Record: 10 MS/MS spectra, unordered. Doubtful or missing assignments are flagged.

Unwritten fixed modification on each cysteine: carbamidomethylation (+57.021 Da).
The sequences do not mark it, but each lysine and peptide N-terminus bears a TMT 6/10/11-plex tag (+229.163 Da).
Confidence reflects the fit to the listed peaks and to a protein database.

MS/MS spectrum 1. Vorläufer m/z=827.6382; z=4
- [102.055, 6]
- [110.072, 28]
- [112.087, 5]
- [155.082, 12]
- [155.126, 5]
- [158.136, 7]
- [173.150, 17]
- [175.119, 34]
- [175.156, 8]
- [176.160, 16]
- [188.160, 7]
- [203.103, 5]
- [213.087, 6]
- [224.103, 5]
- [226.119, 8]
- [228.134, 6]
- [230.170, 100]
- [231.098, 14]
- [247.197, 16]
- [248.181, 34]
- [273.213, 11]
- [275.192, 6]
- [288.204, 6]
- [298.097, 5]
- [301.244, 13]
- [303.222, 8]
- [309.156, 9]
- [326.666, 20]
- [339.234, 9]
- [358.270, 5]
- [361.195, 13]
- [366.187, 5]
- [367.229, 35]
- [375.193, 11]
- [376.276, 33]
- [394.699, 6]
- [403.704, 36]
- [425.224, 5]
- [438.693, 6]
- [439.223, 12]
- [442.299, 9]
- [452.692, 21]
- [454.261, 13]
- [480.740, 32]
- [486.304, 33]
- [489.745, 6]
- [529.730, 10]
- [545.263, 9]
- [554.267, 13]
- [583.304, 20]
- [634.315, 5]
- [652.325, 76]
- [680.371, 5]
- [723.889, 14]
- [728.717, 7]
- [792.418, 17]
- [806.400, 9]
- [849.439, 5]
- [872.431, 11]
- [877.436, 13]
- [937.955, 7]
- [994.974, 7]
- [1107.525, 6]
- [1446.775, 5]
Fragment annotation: y1 175.119 | y2 288.204 | y4 486.304 | y9^2 680.371 | y10 1446.775 | y10^2 723.889 | y11^2 792.418 | y12^2 872.431 | y13^2 937.955 | y14^2 994.974 | b1 367.229 | b2 454.261 | b3 583.304 | b6^2 452.692 | b4-H3PO4 652.325 | b4-H3PO4^2 326.666 | b5-H3PO4^2 375.193 | b6-H3PO4 806.400 | b6-H3PO4^2 403.704 | b7-H3PO4 877.436 | b7-H3PO4^2 439.223 | b8-H3PO4^2 489.745 | b8-H2O^2 529.730 | b9-H3PO4 1107.525 | b9-H3PO4^2 554.267 | a1 339.234 | int. PG 155.082 | int. TE-CO 203.103 | int. TE-H2O 213.087 | int. PGA 226.119 | int. LN 228.134 | int. TE 231.098 | int. CH 298.097 | imm E 102.055 | imm H 110.072 | imm R-NH3 112.087 | cleaved tag 230.170
Sequences that fit:
1. HSES[Phospho]PGATELNMCHSNCQNKPTLR with an M+1 precursor [near certain, 99%]
Calculated mass: 3305.5147 Da; Cleavages seen: 13 of 23; Observed mass: 3306.524 Da (M+1 peak)

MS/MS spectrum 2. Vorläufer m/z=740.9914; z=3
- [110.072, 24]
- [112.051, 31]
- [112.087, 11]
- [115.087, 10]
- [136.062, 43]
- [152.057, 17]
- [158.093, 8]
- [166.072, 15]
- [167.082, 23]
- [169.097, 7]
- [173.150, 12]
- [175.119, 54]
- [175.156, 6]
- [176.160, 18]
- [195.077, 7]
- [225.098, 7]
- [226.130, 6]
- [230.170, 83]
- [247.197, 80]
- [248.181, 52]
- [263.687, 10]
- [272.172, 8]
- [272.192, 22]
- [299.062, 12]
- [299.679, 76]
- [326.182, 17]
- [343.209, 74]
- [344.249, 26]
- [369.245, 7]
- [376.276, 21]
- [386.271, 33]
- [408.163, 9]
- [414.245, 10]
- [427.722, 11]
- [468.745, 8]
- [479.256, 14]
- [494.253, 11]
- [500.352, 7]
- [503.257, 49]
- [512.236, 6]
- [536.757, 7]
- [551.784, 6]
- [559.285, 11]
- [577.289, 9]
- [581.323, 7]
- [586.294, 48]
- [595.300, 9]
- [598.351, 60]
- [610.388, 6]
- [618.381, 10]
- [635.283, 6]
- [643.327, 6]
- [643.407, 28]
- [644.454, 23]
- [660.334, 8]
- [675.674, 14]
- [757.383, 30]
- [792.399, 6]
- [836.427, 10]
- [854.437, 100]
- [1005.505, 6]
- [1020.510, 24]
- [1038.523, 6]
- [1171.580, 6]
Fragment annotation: y1 175.119 | y3 343.209 | y5 559.285 | y6 660.334 | y7 757.383 | y8 854.437 | y8^2 427.722 | b1 386.271 | b3 598.351 | b3^2 299.679 | b7^2 468.745 | y1-NH3 158.093 | y3-NH3 326.182 | y8-H2O 836.427 | y10-H3PO4 1020.510 | b3-NH3 581.323 | b8-H3PO4 1005.505 | b8-H3PO4^2 503.257 | b9-H3PO4^2 551.784 | b10-H3PO4^2 635.283 | int. PA 169.097 | int. HS 225.098 | int. PPTSE 512.236 | imm H 110.072 | imm R-NH3 112.087 | cleaved tag 230.170
Sequences that fit:
1. RPDHSGGS[Phospho]PS[Phospho]PPTSEPAR [near certain, 98%]
Calculated mass: 2219.9565 Da; Cleavages seen: 9 of 17; Observed mass: 2219.952 Da

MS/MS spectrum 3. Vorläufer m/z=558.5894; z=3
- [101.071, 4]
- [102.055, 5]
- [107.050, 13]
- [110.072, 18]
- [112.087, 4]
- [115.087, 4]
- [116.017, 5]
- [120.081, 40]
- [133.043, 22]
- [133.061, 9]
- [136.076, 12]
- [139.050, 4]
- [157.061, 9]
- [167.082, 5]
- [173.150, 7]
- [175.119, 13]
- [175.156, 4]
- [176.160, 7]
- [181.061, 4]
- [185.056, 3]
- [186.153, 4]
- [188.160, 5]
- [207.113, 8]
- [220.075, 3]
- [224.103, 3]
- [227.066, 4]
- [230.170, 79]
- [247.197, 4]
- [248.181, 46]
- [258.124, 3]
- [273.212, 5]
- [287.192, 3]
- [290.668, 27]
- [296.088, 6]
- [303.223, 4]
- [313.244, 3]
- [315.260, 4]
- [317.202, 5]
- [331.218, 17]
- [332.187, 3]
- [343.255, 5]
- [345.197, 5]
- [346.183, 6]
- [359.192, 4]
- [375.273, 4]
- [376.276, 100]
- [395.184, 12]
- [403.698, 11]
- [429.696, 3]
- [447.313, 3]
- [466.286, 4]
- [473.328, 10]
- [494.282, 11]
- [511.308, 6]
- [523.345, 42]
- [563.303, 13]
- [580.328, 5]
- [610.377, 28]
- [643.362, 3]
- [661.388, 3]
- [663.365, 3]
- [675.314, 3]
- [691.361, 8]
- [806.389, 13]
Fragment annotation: y1 376.276 | y2 523.345 | y3 610.377 | b1 331.218 | b2 494.282 | b3-H3PO4 563.303 | b4-H3PO4 691.361 | b5-H3PO4 806.389 | a1 303.223 | a2 466.286 | imm Q 101.071 | imm F 120.081 | imm C(cam) 133.043 | imm Y 136.076 | cleaved tag 230.170
Sequences that fit:
1. TYS[Phospho]QDCSFK [very likely, 90%]
Calculated mass: 1672.7574 Da; Cleavages seen: 5 of 8; Observed mass: 1672.746 Da

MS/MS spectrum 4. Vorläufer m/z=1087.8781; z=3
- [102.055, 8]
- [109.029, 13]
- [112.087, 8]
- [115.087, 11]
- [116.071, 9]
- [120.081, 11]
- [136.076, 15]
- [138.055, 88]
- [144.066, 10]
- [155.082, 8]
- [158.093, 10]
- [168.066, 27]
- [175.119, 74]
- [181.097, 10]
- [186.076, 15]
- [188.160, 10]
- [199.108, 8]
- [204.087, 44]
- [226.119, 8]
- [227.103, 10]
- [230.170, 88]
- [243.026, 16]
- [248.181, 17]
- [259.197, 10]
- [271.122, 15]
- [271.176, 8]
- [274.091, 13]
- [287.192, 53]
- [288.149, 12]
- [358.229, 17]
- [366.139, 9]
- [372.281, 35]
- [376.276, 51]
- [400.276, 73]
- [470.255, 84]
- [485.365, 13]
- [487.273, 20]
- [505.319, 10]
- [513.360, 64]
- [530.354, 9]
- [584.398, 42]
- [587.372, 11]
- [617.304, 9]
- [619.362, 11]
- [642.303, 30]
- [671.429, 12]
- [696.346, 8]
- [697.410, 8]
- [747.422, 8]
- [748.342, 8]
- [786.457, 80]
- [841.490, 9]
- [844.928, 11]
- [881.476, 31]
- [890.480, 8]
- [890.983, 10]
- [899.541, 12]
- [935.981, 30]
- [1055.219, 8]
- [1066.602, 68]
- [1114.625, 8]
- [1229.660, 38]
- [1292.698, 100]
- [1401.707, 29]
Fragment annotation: y1 175.119 | y8 841.490 | y11 1066.602 | y13 1292.698 | b1 287.192 | b2 400.276 | b3 513.360 | b4 584.398 | b5 671.429 | b6 786.457 | b7 899.541 | b9 1114.625 | b10 1229.660 | b12 1401.707 | b14^2 844.928 | y1-NH3 158.093 | y2-NH3 271.176 | y17-H3PO4^2 881.476 | b16-H3PO4^2 935.981 | a1 259.197 | a2 372.281 | a3 485.365 | int. PG 155.082 | int. PT-H2O 181.097 | int. PT 199.108 | int. PGA 226.119 | int. PE 227.103 | int. MR 288.149 | imm E 102.055 | imm R-NH3 112.087 | cleaved tag 230.170
Sequences that fit:
1. GLLASDLNTDGDMRVT[Phospho]PEPGAGPTQGLLR with an M+1 precursor [near certain, 99%]
Calculated mass: 3259.6111 Da; Cleavages seen: 15 of 28; Observed mass: 3260.612 Da (M+1 peak)

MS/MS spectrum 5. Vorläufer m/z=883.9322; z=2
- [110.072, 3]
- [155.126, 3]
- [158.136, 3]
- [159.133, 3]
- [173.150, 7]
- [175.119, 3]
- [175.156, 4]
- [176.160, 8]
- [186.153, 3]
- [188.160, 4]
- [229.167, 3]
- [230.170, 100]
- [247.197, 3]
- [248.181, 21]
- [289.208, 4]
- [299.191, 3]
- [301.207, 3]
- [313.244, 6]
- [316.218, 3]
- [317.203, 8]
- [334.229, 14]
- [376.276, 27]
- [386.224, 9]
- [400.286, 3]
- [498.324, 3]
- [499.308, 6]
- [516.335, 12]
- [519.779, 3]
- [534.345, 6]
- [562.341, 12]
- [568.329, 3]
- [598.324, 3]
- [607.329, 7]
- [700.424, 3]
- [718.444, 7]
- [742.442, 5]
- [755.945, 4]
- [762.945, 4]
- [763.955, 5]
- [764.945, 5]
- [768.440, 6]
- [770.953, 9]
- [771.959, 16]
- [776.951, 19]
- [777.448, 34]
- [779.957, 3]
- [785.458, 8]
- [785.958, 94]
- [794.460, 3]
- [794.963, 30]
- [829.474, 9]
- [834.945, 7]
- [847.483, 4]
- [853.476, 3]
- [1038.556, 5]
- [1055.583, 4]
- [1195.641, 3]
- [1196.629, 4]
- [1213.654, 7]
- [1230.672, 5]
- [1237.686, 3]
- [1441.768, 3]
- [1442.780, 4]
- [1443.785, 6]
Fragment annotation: y1 376.276 | y3 562.341 | y4 718.444 | y5 847.483 | b1 317.203 | y4-H2O 700.424 | y5-H2O 829.474 | b2-H3PO4 386.224 | b3-H3PO4 499.308 | a1 289.208 | p-H3PO4^2 834.945 | cleaved tag 230.170
Sequences that fit:
1. SS[Phospho]LS[Phospho]RERGEK [very likely, 85%]
2. S[Phospho]SLS[Phospho]RERGEK [long shot, 15%]
These differ only in where the modification sits.
Calculated mass: 1765.8531 Da; Cleavages seen: 5 of 9; Observed mass: 1765.850 Da

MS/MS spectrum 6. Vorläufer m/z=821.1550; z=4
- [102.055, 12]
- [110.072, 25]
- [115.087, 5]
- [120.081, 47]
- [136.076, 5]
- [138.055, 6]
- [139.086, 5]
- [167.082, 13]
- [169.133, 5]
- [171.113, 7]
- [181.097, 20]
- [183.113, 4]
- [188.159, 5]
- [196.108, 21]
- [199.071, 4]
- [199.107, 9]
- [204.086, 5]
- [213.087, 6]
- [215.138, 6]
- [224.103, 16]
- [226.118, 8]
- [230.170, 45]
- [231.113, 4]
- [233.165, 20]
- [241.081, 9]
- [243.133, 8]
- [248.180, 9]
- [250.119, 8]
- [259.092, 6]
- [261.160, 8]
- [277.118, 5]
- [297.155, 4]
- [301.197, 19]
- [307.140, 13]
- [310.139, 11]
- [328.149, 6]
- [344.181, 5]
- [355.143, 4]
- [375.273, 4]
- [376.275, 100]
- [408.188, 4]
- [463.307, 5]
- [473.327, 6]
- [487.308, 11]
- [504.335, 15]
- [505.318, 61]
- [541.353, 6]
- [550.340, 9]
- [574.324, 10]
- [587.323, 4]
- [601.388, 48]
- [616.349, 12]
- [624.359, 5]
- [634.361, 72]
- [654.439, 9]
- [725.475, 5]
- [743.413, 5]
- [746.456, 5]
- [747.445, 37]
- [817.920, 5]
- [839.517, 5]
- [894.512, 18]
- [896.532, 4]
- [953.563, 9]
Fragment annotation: y1 376.275 | y2 505.318 | y3 634.361 | y4 747.445 | y5 894.512 | b3 541.353 | b4 654.439 | b5 725.475 | b6 839.517 | b7 896.532 | b8 953.563 | b10^2 574.324 | b15^2 817.920 | y2-H2O 487.308 | y3-H2O 616.349 | int. PT-CO 171.113 | int. PT-H2O 181.097 | int. PT 199.107 | int. TL 215.138 | int. FL-CO 233.165 | int. EE-H2O 241.081 | int. LE 243.133 | int. EE 259.092 | int. FL 261.160 | int. EF 277.118 | int. PTE-H2O 310.139 | int. PTE 328.149 | imm E 102.055 | imm H 110.072 | imm F 120.081 | cleaved tag 230.170
Sequences that fit:
1. PTLLANGGHGVEGSDTTGS[Phospho]PTEFLEEK [likely, 65%]
2. PTLLANGGHGVEGSDT[Phospho]TGSPTEFLEEK [long shot, 10%]
3. PTLLANGGHGVEGSDTT[Phospho]GSPTEFLEEK [long shot, 10%]
4. PTLLANGGHGVEGSDTTGSPT[Phospho]EFLEEK [long shot, 5%]
These differ only in where the modification sits.
Observed mass: 3280.591 Da

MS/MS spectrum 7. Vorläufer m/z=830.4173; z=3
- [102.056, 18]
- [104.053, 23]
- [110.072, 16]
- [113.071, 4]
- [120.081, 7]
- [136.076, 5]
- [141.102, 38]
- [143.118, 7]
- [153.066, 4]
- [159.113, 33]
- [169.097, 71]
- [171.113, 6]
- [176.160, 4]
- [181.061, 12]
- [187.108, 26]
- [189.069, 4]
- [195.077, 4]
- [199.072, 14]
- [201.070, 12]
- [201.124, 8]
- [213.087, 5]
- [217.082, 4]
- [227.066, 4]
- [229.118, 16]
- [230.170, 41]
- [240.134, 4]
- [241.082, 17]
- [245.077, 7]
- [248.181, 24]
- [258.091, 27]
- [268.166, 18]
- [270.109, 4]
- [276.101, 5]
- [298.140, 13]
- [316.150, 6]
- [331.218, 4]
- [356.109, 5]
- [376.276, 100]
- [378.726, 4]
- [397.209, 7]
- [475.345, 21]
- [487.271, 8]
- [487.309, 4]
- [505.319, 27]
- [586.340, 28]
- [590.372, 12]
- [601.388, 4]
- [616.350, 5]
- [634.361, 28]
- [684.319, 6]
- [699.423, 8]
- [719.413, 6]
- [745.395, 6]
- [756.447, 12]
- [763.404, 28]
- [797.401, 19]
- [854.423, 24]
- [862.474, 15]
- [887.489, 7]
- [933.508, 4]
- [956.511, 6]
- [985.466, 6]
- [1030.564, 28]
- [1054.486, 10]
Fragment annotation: none made
Sequences that fit: no peptide assigned
Observed mass: 2488.230 Da

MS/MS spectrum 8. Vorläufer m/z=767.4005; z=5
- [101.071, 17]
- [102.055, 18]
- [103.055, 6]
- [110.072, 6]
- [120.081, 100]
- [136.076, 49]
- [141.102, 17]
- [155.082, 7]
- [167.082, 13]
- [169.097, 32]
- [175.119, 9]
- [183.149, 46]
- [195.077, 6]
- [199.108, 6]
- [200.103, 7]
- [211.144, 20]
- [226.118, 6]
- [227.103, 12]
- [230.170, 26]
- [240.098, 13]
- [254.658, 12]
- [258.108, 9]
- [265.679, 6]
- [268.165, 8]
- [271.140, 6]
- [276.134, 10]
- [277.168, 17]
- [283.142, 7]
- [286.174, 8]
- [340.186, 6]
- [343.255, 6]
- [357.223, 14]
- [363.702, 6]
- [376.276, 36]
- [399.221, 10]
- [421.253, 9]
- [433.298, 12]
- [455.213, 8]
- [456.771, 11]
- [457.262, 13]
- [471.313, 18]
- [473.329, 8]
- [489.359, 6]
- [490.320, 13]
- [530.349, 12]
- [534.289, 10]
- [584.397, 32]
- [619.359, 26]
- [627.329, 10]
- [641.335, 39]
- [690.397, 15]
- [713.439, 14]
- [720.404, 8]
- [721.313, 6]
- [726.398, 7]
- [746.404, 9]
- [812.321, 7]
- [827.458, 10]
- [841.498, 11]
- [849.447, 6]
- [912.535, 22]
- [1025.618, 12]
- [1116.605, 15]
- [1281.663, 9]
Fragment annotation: none made
Sequences that fit: unknown
Observed mass: 3831.966 Da

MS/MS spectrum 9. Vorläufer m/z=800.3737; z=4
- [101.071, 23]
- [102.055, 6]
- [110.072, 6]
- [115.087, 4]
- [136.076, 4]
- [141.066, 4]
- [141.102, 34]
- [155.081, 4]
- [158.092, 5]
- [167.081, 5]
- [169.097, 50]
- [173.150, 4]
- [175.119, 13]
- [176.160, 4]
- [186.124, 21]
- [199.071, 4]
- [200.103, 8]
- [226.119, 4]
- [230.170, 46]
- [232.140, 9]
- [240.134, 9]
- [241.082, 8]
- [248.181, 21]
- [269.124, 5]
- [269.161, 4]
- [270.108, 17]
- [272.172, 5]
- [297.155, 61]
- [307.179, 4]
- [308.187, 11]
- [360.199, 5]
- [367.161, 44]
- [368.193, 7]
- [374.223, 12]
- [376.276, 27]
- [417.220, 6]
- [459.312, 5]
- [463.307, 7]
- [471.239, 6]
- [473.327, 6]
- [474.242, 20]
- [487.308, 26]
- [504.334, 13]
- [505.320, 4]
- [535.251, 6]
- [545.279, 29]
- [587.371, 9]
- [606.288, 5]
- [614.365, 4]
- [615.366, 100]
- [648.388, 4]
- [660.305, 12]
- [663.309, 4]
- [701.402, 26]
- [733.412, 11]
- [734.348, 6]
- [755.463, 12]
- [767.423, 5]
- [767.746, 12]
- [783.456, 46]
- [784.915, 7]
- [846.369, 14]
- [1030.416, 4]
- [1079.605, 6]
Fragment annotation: none made
Sequences that fit: unassigned
Observed mass: 3197.466 Da

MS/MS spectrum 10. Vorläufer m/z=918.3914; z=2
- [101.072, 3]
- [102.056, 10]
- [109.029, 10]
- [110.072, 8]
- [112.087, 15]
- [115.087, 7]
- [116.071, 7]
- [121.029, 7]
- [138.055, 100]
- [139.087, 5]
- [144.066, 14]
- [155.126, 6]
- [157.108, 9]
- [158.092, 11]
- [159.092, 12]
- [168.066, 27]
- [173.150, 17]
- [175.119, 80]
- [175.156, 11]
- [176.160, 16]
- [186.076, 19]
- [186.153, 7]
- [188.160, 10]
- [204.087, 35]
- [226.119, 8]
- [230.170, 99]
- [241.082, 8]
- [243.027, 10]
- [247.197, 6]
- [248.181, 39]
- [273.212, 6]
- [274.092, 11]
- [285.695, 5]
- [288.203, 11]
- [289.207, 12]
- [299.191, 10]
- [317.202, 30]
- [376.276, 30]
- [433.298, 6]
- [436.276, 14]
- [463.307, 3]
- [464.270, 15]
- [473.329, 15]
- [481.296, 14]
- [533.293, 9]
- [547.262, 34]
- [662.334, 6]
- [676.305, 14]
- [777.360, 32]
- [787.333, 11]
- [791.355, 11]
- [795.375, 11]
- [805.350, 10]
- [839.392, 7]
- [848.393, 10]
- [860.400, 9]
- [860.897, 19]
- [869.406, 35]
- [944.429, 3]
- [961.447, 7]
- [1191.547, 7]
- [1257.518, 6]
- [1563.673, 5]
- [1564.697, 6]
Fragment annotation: y1 175.119 | y4 547.262 | y5 676.305 | y6 805.350 | y7 961.447 | b1 317.202 | b2 464.270 | y1-H2O 157.108 | y1-NH3 158.092 | y6-H2O 787.333 | y7-NH3 944.429 | b3-H3PO4 533.293 | b4-H3PO4 662.334 | b5-H3PO4 777.360 | b8-H3PO4 1191.547 | a1 289.207 | a2 436.276 | p-H3PO4^2 869.406 | imm E 102.056 | imm R-NH3 112.087 | imm W 159.092 | cleaved tag 230.170
Sequences that fit:
1. SFS[Phospho]EDREEGWER [near certain, 98%]
Calculated mass: 1834.7726 Da; Cleavages seen: 7 of 11; Observed mass: 1834.768 Da

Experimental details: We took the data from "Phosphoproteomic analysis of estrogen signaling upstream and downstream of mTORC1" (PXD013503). Taxon: Homo sapiens. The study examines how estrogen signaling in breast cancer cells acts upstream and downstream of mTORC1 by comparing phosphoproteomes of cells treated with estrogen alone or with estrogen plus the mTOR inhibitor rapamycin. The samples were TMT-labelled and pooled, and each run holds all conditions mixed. Mass spectrometer: Q Exactive.